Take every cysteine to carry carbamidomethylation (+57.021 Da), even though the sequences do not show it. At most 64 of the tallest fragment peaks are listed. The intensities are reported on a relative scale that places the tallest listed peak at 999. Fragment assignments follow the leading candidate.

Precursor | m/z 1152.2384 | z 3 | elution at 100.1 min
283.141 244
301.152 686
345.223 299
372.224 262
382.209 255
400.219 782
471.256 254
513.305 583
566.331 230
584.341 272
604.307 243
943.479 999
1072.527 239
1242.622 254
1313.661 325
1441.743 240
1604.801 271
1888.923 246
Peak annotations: y3 (345.223), y6 (604.307), y9 (943.479), y10 (1072.527), y12 (1242.622), y13 (1313.661), y15 (1441.743), y16 (1604.801), b4 (301.152), b5 (400.219), b6 (513.305), b7 (584.341), b4-H2O (283.141), b5-H2O (382.209), b7-H2O (566.331), a5 (372.224)
Best hit: TGAAVIALM(+15.99)EVDPANIHMYGAAAVEPLEGSDAVR 0.50; or TGAAVIALMEVDPANIHM(+15.99)YGAAAVEPLEGSDAVR 0.40
Positional isomers that this scan does not fully resolve.
Precursor neutral mass: 3453.693 Da

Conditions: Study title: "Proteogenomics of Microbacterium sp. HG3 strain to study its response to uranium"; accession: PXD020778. Organism: Microbacterium sp. Recorded for this sample: strain: HG3. The proteins were cleaved with trypsin. Instrument used: Q Exactive HF.